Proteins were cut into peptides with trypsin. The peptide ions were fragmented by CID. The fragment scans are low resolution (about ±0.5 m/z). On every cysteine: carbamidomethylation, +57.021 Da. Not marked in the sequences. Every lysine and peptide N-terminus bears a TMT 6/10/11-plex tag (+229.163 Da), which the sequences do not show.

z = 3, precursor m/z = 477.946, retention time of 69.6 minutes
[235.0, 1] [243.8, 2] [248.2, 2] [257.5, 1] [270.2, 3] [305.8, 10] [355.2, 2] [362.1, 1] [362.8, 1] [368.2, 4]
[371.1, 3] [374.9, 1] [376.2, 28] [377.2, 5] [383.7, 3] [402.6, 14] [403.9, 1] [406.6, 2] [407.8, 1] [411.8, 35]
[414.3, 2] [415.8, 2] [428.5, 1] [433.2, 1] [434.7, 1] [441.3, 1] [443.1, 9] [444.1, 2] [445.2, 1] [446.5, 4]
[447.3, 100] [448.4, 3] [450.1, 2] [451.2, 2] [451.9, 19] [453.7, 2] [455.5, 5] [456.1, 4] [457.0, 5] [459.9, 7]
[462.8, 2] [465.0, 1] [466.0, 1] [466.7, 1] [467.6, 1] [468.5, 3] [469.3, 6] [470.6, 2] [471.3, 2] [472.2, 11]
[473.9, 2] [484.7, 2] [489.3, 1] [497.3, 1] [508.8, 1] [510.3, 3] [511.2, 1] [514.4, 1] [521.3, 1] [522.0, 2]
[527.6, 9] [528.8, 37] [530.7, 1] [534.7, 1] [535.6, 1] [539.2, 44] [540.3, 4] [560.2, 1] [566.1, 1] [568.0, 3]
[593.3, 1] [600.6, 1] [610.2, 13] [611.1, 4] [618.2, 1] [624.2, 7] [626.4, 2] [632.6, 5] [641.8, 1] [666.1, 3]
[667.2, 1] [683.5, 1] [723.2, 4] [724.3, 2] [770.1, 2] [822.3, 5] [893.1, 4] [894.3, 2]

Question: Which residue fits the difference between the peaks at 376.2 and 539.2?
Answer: The interval measures 163.0 and matches tyrosine (Y), residue mass 163.1.

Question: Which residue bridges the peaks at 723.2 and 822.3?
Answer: gap=99.1; residue=valine (V); residue mass=99.1

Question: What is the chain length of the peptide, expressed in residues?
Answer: It has 9 residues.

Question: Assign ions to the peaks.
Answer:
376.2,y1
539.2,y2
610.2,y3
305.8,y3++
383.7,y5++
666.1,b4
723.2,b5
822.3,b6
411.8,b6++
447.3,b7++
528.8,b8++
402.6,b6-H2O++
472.2,prec-H2O+++
377.2,y1 13C
540.3,y2 13C
611.1,y3 13C
667.2,b4 13C
724.3,b5 13C

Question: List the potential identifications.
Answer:
#1 SYSVGVAYK	secure

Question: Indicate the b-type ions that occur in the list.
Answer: b4, b5, b6, b7 and b8.

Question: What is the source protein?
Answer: FSD1-like protein (Fsd1l, Q8BYN5), residues 375 to 383.